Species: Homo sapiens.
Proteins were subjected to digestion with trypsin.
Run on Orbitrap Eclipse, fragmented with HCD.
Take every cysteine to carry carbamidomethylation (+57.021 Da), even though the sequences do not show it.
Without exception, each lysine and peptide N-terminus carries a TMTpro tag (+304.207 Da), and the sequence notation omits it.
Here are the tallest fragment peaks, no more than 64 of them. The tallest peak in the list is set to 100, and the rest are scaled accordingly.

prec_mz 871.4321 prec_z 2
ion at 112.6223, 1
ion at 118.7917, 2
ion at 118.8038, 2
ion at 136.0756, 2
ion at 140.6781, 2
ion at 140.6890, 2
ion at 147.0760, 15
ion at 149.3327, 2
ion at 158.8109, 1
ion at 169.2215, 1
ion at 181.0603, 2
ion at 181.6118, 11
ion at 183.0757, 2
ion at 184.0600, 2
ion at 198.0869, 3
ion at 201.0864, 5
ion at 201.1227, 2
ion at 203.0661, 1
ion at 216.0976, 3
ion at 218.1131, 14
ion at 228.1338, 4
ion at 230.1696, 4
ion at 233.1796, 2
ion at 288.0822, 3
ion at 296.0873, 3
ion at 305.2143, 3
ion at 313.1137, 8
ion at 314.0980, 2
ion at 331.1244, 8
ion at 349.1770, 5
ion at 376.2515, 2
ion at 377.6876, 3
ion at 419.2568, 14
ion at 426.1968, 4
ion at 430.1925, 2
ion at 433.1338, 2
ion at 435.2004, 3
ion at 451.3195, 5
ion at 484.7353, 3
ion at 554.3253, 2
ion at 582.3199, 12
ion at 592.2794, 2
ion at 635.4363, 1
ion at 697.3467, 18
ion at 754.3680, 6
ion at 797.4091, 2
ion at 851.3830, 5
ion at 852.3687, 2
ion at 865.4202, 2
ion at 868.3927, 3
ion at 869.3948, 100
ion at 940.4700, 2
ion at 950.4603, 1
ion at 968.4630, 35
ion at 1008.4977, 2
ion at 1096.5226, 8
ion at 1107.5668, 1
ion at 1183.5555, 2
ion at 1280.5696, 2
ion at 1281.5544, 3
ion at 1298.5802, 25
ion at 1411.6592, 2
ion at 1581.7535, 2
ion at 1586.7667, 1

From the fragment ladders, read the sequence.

Precursor m/z 871.4321, charge 2+, neutral mass 1740.850 Da.

b ions, from the N-terminus, starting at a proton (1.007):
b1 419.2568: +418.2495 = N with the terminal +304.21
b2 582.3199: +163.0631 = Y
b3 697.3467: +115.0268 = D
b4 754.3680: +57.0213 = G
b5 869.3948: +115.0268 = D
b6 968.4630: +99.0682 = V
b7 1096.5226: +128.0596 = Q
b8 1183.5555: +87.0329 = S
b9 1298.5802: +115.0247 = D
b10 1411.6592: +113.0790 = L/I
End of the b ladder to MH+ - H2O: 312.19 = a mass that would fit R + R

That gives NYDGDVQSDL[312.19 Da]; these steps do not settle the rest. Read L as L or I.

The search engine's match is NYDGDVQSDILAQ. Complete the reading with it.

LAQ weighs 312.180, for the gap of 312.19.
Total: 1740.849 Da calculated, 1740.850 Da from the precursor.

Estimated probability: 99%
Fragment ions: 147.0760 y1, 218.1131 y2, 419.2568 b1, 582.3199 b2, 697.3467 b3, 754.3680 b4, 869.3948 b5, 968.4630 b6, 1096.5226 b7, 1183.5555 b8, 1298.5802 b9, 1411.6592 b10, 201.0864 y2-17, 851.3830 b5-18, 852.3687 b5-17, 950.4603 b6-18, 1280.5696 b9-18, 1281.5544 b9-17, 554.3253 a2, 940.4700 a6, 198.0869 int(QS-18), 203.0661 int(SD), 216.0976 int(QS), 228.1338 int(VQ), 288.0822 int(DGD), 313.1137 int(QSD-18), 331.1244 int(QSD), 430.1925 int(DVQS), 136.0756 imm. Y, 305.2143 intact tag